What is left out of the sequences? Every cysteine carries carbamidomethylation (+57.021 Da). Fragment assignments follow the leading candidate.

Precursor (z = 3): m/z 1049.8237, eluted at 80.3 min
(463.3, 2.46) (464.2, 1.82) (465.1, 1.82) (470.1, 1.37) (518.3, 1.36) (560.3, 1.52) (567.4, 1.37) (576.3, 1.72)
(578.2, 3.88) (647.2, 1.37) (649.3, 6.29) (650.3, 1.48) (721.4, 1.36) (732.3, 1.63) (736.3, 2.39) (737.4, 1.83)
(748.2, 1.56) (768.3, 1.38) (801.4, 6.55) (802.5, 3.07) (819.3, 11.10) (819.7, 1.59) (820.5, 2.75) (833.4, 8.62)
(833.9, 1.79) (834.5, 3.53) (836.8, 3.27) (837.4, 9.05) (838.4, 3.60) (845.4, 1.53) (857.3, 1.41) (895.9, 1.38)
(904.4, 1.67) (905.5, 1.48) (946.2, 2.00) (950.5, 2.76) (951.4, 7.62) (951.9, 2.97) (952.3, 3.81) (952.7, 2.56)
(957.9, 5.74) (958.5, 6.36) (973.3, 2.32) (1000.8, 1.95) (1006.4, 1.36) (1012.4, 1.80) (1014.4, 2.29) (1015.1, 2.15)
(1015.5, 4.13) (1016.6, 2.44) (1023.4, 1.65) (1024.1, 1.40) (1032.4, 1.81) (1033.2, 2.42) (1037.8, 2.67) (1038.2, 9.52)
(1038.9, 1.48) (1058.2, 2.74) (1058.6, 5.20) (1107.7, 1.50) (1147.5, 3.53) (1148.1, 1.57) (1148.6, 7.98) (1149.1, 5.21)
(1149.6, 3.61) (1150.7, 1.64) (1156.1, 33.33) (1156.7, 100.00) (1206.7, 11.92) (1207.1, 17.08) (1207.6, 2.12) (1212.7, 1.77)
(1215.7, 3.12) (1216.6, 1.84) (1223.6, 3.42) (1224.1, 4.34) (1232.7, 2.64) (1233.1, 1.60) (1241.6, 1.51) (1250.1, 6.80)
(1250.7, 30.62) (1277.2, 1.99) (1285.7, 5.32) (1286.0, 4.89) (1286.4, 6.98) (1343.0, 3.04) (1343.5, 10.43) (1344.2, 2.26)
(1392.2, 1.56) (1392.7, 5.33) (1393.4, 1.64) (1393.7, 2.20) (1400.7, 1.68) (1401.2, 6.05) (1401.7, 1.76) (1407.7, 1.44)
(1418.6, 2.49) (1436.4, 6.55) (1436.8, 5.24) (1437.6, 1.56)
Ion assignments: y8 at 833.4 | y13 at 1392.7 | y20++ at 1058.2 | y22++ +PV at 1156.1 | y25++ +AST at 1285.7 | y26++ +D at 1343.5 | y28++ +AD at 1436.4 | b4 at 463.3 | b5 +D at 578.2 | b8 +AST at 837.4 | b8-H2O at 819.3 | b10-H2O at 1015.5 | b12-H2O at 1215.7 | y23++ or b23++ at 1206.7 | b8 isotope at 838.4 | b10-H2O isotope at 1016.6 | b12-H2O isotope at 1216.6
Hits:
1) LYADDASTPVSINEAAHPYEVAPSTQSADK | 0.98
PTMs: none
Formula: C136H207N35O51
Theoretical neutral mass: 3146.4680 Da
Share of listed intensity explained: 25%
Cleavages seen: 7 of 29
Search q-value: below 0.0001
Species: Prymnesium parvum
Residues the ladder does not order: L1-Y2, A3-D4, A6-T8, P9-V10, S11-H17, P18-A22, P23-K30

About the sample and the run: The biological material was derived from Prymnesium parvum. Lyophilized cells lysed in urea/SDS buffer, sonicated, reduced (DTT), alkylated (IAA), trypsin digested; nanoLC C18 (150 mm) 183-min gradient, Orbitrap Fusion positive mode, data-dependent HCD with ion-trap MS2. The sample: strain: 12B1; material: lyophilized cell pellet; extract: tryptic peptides (urea/SDS lysate). Protein cleavage by trypsin. Instrument and fragmentation method: Orbitrap Fusion, CID. The fragment scans are low resolution (about ±0.5 m/z).